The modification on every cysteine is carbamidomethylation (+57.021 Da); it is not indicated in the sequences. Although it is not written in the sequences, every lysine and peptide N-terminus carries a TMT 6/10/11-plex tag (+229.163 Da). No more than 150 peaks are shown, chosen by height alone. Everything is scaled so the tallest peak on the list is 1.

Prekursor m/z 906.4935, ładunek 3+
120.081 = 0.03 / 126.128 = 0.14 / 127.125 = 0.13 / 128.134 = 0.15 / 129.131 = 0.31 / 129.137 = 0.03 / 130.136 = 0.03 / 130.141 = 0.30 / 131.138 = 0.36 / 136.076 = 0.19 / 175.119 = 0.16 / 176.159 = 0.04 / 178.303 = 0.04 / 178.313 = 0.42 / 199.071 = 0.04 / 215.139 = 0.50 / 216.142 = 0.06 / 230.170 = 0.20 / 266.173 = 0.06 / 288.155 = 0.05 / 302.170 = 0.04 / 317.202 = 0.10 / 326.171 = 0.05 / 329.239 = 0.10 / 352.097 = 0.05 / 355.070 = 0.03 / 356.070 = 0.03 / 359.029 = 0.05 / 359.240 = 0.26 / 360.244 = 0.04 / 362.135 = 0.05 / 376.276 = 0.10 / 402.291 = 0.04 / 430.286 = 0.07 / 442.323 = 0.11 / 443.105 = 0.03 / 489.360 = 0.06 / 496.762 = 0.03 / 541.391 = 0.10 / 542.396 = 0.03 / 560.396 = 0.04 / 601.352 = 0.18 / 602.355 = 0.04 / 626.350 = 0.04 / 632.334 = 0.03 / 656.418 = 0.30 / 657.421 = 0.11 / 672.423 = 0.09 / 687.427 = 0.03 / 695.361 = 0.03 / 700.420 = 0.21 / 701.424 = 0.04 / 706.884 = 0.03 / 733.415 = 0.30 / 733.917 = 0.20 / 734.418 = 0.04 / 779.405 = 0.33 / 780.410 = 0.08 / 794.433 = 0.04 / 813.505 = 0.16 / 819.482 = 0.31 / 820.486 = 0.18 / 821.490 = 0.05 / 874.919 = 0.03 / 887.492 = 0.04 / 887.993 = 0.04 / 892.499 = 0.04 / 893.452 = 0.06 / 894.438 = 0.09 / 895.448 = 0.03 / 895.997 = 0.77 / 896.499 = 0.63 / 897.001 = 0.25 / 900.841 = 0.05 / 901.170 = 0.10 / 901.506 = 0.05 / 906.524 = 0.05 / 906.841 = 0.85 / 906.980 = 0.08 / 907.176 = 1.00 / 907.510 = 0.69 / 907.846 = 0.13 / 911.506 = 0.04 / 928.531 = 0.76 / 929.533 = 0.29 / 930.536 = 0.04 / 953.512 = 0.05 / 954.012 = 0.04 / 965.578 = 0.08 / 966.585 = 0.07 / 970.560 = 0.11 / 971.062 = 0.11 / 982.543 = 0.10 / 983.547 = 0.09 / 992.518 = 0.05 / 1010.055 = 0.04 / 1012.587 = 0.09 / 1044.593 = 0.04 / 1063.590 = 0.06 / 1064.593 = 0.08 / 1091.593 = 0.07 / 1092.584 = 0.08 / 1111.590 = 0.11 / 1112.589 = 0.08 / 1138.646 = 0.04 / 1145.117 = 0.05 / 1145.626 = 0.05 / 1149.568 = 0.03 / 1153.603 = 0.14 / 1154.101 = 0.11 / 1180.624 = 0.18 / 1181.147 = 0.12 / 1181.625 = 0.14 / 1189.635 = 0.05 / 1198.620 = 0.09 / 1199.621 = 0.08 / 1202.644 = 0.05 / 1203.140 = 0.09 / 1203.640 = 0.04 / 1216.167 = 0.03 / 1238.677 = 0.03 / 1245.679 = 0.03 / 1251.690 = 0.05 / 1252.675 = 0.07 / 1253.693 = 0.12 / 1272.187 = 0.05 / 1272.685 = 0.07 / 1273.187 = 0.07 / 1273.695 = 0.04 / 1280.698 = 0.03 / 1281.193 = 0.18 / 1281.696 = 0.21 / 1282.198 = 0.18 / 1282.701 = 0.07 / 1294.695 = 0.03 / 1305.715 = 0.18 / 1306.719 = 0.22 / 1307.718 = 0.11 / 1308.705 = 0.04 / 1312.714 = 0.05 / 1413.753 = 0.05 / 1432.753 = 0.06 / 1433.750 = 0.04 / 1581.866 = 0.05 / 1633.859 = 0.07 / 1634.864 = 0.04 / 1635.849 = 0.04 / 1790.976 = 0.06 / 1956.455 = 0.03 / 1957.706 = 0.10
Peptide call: VLVDYYESLTPAGN[Deamidated]GRLPEVVPV
Confidence: 90%
Lower-ranked matches: nothing close
Monoisotopic mass: 2716.4526 Da; Precursor error: +2.2 ppm; Taxon: Arabidopsis thaliana; Neutral mass: 2716.459 Da
Fragment ions: 215.139 = y2; 131.138 = reporter ion; 129.131 = reporter ion; 819.482 = b5; 130.141 = reporter ion; 656.418 = b4; 1306.719 = y13 M+1; 230.170 = cleaved tag; 136.076 = Imm-Y; 1305.715 = y13; 820.486 = b5 M+1; 128.134 = reporter ion; 126.128 = reporter ion; 127.125 = reporter ion; 1111.590 = b7; 1307.718 = y13 M+2; 657.421 = b4 M+1; 442.323 = b2; 982.543 = b6; 541.391 = b3; 329.239 = b1; 983.547 = b6 M+1; 1203.140 = b20²⁺ M+1; 1198.620 = b8; 1112.589 = b7 M+1; 965.578 = y9; 1199.621 = b8 M+1; 966.585 = y9 M+1; 216.142 = y2 M+1; 326.171 = internal-PEV; 821.490 = b5 M+2; 1202.644 = b20²⁺; 1203.640 = b20²⁺ M+2; 302.170 = internal-SLT; 130.136 = reporter ion; 129.137 = reporter ion; 542.396 = b3 M+1

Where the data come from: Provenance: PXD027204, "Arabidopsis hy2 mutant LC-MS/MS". The sample is from Arabidopsis thaliana. The study asks how the phytochromobilin synthase gene HY2 takes part in the salt stress response of Arabidopsis. Seedlings of wild type (Col-4) and the hy2 mutant were treated with 200 mM NaCl or water (mock) for 5 h. Proteins were compared by TMT6-labelled quantitative proteomics with peptide pre-fractionation. Conditions of this sample: strain: Col-4; material: seedlings; genotype: wild type; medium: half-strength Murashige and Skoog, 1% sucrose, agar; fraction: 5. Peptides were generated by digestion with trypsin. Instrument: Orbitrap Fusion Lumos (fragmentation by HCD).